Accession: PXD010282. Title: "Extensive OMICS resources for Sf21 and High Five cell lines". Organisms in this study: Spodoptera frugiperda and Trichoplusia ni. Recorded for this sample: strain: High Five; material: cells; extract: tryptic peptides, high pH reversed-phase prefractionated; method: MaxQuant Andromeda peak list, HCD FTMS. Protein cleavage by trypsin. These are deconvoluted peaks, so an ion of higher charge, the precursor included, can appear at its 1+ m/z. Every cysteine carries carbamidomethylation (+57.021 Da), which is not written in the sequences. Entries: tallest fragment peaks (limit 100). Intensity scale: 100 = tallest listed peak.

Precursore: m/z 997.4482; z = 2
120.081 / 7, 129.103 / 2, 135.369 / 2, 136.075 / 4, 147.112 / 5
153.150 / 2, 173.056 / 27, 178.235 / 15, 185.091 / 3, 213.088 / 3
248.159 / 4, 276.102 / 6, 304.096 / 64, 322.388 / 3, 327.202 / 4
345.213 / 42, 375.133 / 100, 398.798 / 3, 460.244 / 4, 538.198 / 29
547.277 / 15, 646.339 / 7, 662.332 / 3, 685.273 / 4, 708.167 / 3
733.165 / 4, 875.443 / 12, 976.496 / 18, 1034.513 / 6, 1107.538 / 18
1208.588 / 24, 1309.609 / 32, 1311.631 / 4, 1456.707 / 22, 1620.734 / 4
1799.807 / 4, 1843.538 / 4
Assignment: [+43.0058]-EMAYFTTMTTQVSDPTK
How sure: 90%
Mods: carbamylation on the N-terminus
Formula: C85H132N20O31S2
Theoretical neutral mass: 1992.8809 Da
Error: +0.5 ppm
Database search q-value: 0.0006
Source protein: dihydrofolate reductase (LOC113504124, A0A7E5WNX6)
Order not shown by the fragments: T10-Q11
Peak labels: immonium F 120.081, y1-H2O 129.103, immonium Y 136.075, y1 147.112, b1 173.056, int(DP-CO) 185.091, int(DP) 213.088, y2 248.159, a2 276.102, b2 304.096, y3-H2O 327.202, y3 345.213, b3 375.133, y4 460.244, b4 538.198, y5 547.277, y6 646.339, b5 685.273, y8 875.443, y9 976.496, y10 1107.538, y11 1208.588, y12 1309.609, y13 1456.707